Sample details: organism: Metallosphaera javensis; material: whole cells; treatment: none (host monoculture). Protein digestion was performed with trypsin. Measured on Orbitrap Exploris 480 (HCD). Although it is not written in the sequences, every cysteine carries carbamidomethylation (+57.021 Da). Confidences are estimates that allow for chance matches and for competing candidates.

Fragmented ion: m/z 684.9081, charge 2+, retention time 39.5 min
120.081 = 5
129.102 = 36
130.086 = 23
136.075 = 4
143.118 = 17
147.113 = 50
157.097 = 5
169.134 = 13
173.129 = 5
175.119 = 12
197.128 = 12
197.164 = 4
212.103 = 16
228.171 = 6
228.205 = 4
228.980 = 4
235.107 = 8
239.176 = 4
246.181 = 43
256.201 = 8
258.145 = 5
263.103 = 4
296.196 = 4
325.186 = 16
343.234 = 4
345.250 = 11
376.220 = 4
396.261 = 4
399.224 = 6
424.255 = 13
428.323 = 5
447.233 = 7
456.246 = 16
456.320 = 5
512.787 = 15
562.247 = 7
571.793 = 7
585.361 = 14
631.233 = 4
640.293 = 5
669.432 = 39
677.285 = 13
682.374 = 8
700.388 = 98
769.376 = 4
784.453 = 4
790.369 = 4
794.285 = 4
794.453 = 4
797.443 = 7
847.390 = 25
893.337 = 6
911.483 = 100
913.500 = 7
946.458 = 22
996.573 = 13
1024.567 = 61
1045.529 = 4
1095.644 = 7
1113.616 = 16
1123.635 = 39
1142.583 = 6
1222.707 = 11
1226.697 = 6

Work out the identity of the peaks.
m/z 129.102: y1-18
m/z 130.086: y1-17
m/z 147.113: y1
m/z 212.103: internal-PN
m/z 228.171: y2-18
m/z 228.205: a2
m/z 239.176: b2-17
m/z 246.181: y2
m/z 256.201: b2
m/z 325.186: internal-PNL
m/z 343.234: b3
m/z 345.250: y3
m/z 399.224: b7^2
m/z 424.255: internal-PNLV
m/z 428.323: a4
m/z 456.246: b8^2
m/z 456.320: b4
m/z 512.787: b9^2
m/z 585.361: b5
m/z 669.432: y6
m/z 682.374: b6-18
m/z 700.388: b6
m/z 784.453: y7
m/z 797.443: b7
m/z 911.483: b8
m/z 913.500: y8
m/z 996.573: a9
m/z 1024.567: b9
m/z 1095.644: a10
m/z 1113.616: y10
m/z 1123.635: b10
m/z 1222.707: b11
m/z 1226.697: y11

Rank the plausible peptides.
  K[Methyl]LSIEDPNLVVK: 90%

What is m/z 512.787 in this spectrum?
The peak at m/z 512.787 comes from b9^2, that is, the first 9 residues (KLSIEDPNL), charge 2+.